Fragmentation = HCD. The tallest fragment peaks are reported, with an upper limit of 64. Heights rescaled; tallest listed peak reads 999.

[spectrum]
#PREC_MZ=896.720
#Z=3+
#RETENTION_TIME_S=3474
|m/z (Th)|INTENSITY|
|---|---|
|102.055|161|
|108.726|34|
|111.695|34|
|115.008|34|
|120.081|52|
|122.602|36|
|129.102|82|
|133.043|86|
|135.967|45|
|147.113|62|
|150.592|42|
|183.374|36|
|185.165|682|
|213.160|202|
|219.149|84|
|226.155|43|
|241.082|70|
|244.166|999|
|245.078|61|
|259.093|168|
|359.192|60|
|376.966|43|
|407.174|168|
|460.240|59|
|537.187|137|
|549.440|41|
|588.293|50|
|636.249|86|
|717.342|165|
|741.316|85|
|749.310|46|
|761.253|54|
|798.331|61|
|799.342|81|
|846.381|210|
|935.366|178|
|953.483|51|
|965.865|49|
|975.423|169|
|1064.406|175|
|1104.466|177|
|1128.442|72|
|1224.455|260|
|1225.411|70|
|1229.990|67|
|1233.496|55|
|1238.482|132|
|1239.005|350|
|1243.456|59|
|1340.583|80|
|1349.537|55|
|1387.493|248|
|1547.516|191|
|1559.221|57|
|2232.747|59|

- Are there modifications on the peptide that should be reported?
  The answer is no.

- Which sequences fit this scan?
  VLGPADREDEEEDEEEEEQTDPK (very high)

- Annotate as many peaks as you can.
  102.055 -> Imm-E, 129.102 -> y1-H2O, 147.113 -> y1, 185.165 -> a2, 213.160 -> b2, 226.155 -> y2-H2O, 241.082 -> internal-EE-H2O, 244.166 -> y2, 245.078 -> internal-ED, 259.093 -> internal-EE, 359.192 -> y3, 460.240 -> y4, 588.293 -> y5, 717.342 -> y6, 846.381 -> y7, 953.483 -> b9, 975.423 -> y8, 1104.466 -> y9, 1229.990 -> y21-NH3^2, 1233.496 -> y10, 1238.482 -> y21^2, 1340.583 -> b12

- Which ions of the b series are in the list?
  b2, b9 and b12.

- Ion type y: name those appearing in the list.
  y1, y2, y3, y4, y5, y6, y7, y8, y9, y10 and y21.